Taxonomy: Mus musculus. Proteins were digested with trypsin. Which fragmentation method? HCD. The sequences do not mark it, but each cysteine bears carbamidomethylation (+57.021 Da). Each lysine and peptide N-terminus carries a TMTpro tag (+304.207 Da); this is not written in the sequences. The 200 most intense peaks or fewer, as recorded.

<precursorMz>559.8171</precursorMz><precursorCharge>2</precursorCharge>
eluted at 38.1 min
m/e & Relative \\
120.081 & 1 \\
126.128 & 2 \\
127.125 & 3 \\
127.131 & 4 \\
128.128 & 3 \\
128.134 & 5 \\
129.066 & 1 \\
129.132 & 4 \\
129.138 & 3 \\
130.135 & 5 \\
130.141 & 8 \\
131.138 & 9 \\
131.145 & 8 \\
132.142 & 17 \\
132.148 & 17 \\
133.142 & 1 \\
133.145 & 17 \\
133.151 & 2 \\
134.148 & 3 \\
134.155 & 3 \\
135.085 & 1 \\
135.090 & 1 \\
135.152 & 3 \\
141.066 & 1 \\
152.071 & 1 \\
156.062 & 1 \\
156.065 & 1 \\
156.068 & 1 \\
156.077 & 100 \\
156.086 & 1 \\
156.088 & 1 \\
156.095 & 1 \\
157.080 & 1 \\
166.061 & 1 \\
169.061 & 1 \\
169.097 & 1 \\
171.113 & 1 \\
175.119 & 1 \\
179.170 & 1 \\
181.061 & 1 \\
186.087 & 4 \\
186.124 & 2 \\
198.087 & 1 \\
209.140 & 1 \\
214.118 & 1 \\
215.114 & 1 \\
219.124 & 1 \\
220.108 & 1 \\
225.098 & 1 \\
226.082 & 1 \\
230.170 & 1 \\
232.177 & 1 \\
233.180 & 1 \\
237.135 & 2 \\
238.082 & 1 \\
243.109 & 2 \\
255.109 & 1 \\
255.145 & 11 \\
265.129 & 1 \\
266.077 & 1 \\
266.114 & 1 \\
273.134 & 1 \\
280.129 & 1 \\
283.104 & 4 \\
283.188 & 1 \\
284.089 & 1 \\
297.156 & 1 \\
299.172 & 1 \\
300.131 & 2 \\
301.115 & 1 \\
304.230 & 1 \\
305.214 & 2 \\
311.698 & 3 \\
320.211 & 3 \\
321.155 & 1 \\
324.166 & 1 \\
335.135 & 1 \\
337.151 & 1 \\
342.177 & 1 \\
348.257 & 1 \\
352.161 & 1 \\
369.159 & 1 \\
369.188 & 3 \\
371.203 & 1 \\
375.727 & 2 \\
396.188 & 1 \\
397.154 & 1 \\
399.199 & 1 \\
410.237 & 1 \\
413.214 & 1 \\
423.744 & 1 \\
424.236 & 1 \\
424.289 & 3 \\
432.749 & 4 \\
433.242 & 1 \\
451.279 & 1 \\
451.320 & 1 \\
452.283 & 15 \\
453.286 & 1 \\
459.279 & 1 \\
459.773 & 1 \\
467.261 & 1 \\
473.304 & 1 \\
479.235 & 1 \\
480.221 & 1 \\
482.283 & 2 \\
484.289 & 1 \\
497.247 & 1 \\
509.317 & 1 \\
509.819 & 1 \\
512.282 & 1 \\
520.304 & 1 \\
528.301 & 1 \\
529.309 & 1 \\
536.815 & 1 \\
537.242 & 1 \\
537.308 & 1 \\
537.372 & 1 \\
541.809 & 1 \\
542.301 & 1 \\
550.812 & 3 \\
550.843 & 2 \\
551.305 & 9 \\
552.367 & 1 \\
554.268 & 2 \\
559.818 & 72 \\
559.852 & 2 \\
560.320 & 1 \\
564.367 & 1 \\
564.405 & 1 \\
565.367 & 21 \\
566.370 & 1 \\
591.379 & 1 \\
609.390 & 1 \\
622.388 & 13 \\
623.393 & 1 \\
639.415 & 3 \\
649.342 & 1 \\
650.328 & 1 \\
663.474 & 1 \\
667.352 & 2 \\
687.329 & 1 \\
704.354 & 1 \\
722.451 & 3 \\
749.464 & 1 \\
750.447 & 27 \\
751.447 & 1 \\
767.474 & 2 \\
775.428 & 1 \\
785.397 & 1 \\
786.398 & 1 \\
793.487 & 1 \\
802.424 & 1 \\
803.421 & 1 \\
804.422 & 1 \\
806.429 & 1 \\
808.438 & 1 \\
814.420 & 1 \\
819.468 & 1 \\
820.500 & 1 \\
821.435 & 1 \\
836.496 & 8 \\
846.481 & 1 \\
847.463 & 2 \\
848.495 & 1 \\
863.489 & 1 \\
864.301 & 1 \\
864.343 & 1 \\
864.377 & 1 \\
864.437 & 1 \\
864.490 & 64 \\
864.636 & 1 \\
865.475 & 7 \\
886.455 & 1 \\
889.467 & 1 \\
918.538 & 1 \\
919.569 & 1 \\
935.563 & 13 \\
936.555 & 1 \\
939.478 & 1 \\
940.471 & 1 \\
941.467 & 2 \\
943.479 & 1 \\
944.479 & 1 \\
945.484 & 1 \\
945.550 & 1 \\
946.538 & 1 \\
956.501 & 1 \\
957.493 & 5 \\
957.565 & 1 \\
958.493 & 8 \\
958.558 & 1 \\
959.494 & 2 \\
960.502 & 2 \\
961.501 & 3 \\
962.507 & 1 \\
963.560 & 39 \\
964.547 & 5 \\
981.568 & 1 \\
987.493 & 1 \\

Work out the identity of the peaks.
156.077 y1+ +H, 255.145 y2+ +V, 369.188 y3+ +N, 497.247 y4+ +Q, 554.268 y5+ +G, 667.352 y6+ +L, 452.283 b1+ +F, 565.367 b2+ +L, 622.388 b3+ +G, 750.447 b4+ +Q, 864.490 b5+ +N, 963.560 b6+ +V, 237.135 y2-H2O+, 352.161 y3-NH3+, 479.235 y4-H2O+, 480.221 y4-NH3+, 537.242 y5-NH3+, 650.328 y6-NH3+, 846.481 b5-H2O+, 847.463 b5-NH3+, 945.550 b6-H2O+, 946.538 b6-NH3+, 424.289 a1+, 537.372 a2+, 722.451 a4+, 836.496 a5+, 935.563 a6+, 550.812 precursor-H2O++, 551.305 precursor-NH3++, 559.818 precursor++, 171.113 internal LG, 186.087 internal GQ, 186.124 internal NV-CO, 214.118 internal NV, 215.114 internal QN-CO, 243.109 internal QN, 299.172 internal LGQ, 300.131 internal GQN, 342.177 internal QNV, 399.199 internal GQNV, 413.214 internal LGQN, 120.081 immonium F, 305.214 whole tag, 126.128 reporter, 127.125 reporter, 127.131 reporter, 128.128 reporter, 128.134 reporter, 129.132 reporter, 129.138 reporter, 130.135 reporter, 130.141 reporter, 131.138 reporter, 131.145 reporter, 132.142 reporter, 132.148 reporter, 133.142 reporter, 133.145 reporter, 133.151 reporter, 134.148 reporter, 134.155 reporter, 135.152 reporter, 453.286 b1+ 13C, 560.320 precursor++ 13C, 566.370 b2+ 13C, 623.393 b3+ 13C, 751.447 b4+ 13C

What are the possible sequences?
{"FLGQNVH": 0.99}